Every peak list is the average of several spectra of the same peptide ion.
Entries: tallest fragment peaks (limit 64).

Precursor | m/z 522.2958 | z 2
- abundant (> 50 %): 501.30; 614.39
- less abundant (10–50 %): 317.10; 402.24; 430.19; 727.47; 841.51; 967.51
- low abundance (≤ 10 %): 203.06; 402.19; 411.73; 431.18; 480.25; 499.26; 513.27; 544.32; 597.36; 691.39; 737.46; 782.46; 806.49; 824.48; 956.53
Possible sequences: {"SDNLLVNLR": "very strong, 99%"}
Share of listed intensity explained: 84% | Bonds covered: 6 of 8
What each peak is: y5 = 614.39, y4 = 501.30, y6 = 727.47, y7 = 841.51, y3 = 402.24, b3 = 317.10, b4 = 430.19, a4 = 402.19, b2 = 203.06, y8 = 956.53, b4 iso1 = 431.18, prec-H2O^2 = 513.27, y7-NH3 = 824.48, y5-NH3 = 597.36

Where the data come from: Sample: Zea mays. Frag. method: CID.